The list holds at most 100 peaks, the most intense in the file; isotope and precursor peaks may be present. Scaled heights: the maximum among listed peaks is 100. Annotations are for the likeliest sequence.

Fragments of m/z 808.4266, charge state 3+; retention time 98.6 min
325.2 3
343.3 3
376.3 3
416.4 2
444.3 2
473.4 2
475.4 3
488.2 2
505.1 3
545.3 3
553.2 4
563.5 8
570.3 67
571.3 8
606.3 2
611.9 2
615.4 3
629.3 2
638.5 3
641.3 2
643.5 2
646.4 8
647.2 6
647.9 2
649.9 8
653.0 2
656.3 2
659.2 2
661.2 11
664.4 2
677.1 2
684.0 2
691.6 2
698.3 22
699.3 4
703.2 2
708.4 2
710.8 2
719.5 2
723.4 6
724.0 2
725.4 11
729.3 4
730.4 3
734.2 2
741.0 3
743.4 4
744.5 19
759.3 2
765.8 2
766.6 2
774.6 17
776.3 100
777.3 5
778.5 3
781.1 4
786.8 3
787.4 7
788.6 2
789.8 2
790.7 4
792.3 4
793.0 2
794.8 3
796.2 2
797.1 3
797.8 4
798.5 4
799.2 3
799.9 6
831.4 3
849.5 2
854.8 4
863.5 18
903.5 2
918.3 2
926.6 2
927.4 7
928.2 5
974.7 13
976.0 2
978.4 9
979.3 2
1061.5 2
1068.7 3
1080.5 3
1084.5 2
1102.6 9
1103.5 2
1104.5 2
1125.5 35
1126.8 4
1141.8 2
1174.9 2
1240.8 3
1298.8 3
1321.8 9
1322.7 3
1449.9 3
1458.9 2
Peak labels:
| m/z | ion |
|---|---|
| 473.4 | y4+ |
| 570.3 | y5+ |
| 698.3 | y6+ |
| 974.7 | y8+ |
| 1102.6 | y9+ |
| 1298.8 | y11+ |
| 649.9 | y11++ |
| 723.4 | y12++ |
| 797.1 | y13++ |
| 343.3 | b1+ |
| 444.3 | b2+ |
| 545.3 | b3+ |
| 646.4 | b4+ |
| 774.6 | b5+ |
| 831.4 | b6+ |
| 978.4 | b7+ |
| 1125.5 | b8+ |
| 1321.8 | b10+ |
| 661.2 | b10++ |
| 1449.9 | b11+ |
| 725.4 | b11++ |
| 863.5 | b13++ |
| 571.3 | y5+ isotope |
| 699.3 | y6+ isotope |
| 979.3 | b7+ isotope |
| 1103.5 | y9+ isotope |
| 1322.7 | b10+ isotope |
Peptide matches: {"(+229.16)-ITTTQGM(+15.99)M(+15.99)PVQYIQPGQIR": "high, 99%"}
PTMs: a TMT 6/10/11-plex tag on the N-terminus, oxidation on M7 and oxidation on M8
Calculated mass: 2422.2551 Da
Backbone bonds with an ion: 13 of 18
From protein: Saposin B-type domain-containing protein (PAPYR_2130, A0ABQ8UW07)
Residues the ladder does not order: P9-V10, Y12-I13, G16-R19

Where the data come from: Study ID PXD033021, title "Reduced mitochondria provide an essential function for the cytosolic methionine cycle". Organism of origin: Paratrimastix pyriformis. Recorded for this sample: material: cells; tmt channels: differential centrifugation subcellular fractions (LOPIT). Proteolysis: trypsin. These are CID spectra acquired on Orbitrap Fusion. The fragment scans are low resolution (about ±0.5 m/z).